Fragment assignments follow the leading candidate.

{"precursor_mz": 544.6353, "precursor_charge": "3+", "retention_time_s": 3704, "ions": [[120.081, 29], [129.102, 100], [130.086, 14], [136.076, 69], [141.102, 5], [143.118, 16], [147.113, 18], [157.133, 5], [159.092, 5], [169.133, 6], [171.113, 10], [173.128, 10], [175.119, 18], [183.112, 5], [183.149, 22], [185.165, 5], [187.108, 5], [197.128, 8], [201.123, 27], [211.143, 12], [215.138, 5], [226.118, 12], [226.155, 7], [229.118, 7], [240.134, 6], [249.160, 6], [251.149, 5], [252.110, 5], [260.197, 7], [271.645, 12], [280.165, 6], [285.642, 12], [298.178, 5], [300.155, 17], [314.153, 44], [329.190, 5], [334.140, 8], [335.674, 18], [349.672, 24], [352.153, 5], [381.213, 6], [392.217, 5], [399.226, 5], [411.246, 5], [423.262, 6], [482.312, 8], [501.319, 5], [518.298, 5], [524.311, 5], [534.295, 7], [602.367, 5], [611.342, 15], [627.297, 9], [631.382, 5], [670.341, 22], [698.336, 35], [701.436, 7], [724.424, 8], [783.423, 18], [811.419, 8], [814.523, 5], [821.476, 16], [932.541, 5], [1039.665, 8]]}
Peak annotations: 129.102 is y1-H2O, 136.076 is immonium Y, 314.153 is b5++, 698.336 is b6, 120.081 is immonium F, 349.672 is b6++, 670.341 is a6, 147.113 is y1, 783.423 is a7, 821.476 is y7, 611.342 is y5, 130.086 is y1-NH3, 285.642 is b4++, 627.297 is b5, 811.419 is b7, 334.140 is internal STY-H2O, 724.424 is y6, 260.197 is y2, 423.262 is y3, 280.165 is internal PLS-H2O, 411.246 is y7++, 298.178 is internal PLS, 352.153 is internal STY, 399.226 is internal PLST, 524.311 is y4
Top hit: FREHGAIPLSTYLK
Posterior probability: 99%
Modifications: none
Chemical formula: C76H118N20O20
Precursor mass error: +0.6 ppm
Share of listed intensity explained: 60%
Cleavages seen: 10 of 13
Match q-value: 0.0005
Observed mass: 1630.884 Da
Stretches of unproven order: F1-H4

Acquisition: Proteins were digested with trypsin. Mass spectrometer Q Exactive, fragmentation HCD.